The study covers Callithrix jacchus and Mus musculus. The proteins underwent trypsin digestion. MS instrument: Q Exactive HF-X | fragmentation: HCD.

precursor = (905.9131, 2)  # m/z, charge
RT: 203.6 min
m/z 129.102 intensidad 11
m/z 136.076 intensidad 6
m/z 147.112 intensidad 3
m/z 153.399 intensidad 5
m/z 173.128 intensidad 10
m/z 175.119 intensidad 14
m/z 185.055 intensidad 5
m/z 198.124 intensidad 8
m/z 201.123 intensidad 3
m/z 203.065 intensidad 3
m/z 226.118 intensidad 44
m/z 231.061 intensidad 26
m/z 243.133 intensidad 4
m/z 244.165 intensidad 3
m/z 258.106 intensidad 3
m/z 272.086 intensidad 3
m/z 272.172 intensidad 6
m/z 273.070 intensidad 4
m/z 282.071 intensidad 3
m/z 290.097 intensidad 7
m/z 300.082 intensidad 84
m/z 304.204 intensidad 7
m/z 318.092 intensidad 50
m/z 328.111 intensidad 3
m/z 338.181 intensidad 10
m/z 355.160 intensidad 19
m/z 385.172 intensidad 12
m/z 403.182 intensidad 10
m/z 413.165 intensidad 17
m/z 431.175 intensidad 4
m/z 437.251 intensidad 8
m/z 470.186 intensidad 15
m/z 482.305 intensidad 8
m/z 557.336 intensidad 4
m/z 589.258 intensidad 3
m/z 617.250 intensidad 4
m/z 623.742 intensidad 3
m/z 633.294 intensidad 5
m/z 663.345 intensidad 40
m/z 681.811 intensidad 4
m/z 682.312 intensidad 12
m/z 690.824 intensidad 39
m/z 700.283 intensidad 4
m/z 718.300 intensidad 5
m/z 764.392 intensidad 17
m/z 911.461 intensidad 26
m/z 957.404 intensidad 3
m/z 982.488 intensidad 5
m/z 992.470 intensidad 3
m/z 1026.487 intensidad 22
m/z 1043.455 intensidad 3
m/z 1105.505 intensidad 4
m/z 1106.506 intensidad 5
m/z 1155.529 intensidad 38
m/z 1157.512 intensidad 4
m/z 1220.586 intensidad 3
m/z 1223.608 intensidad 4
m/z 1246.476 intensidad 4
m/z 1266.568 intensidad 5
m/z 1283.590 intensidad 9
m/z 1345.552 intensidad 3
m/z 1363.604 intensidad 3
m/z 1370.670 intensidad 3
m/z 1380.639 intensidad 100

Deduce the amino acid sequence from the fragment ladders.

The precursor is at m/z 905.9131, its charge is 2+, and its neutral mass is 1809.812 Da.

Reading the y ions from the C-terminus, with water plus a proton (19.018) as the start:
y1 175.119: +156.101 = R
y2 338.181: +163.062 = Y
y3 437.251: +99.070 = V
y5 663.345: +226.094 = possibly E + P
y6 764.392: +101.047 = T
y7 911.461: +147.069 = F
y8 1026.487: +115.026 = D
y9 1155.529: +129.042 = E
y10 1283.590: +128.061 = Q
y11 1380.639: +97.049 = P
Step from the final y ion to the whole peptide (MH+): 430.18 = a stretch of undetermined residues

In the b series, reading runs from the N-terminus and begins at a proton (1.007):
b2 231.061: +230.054 = a mass that would fit D + D
b3 318.092: +87.031 = S
b4 431.175: +113.083 = L/I

From these steps alone: (230.054 Da)SLPQEDFT(226.094 Da)VYR. L is written for L/I.

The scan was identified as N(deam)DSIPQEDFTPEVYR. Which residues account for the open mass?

The gap of 230.054 is N(deam)D, calculated 230.054.
The gap of 226.094 is PE, calculated 226.095.
The whole peptide comes to 1809.806 Da, against 1809.812 measured.

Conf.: 0.98
Fragment matches: 136.076: imm Y | 173.128: internal-SI-CO | 175.119: y1 | 198.124: internal-PQ-CO | 201.123: internal-SI | 203.065: a2 | 226.118: internal-PQ | 231.061: b2 | 258.106: internal-QE | 290.097: a3 | 300.082: b3-H2O | 318.092: b3 | 338.181: y2 | 355.160: internal-PQE | 403.182: a4 | 413.165: b4-H2O | 431.175: b4 | 437.251: y3 | 470.186: internal-PQED | 633.294: y10-H2O(2+) | 663.345: y5 | 682.312: y11-NH3(2+) | 690.824: y11(2+) | 718.300: internal-PQEDFT | 764.392: y6 | 911.461: y7 | 1026.487: y8 | 1155.529: y9 | 1266.568: y10-NH3 | 1283.590: y10 | 1363.604: y11-NH3 | 1380.639: y11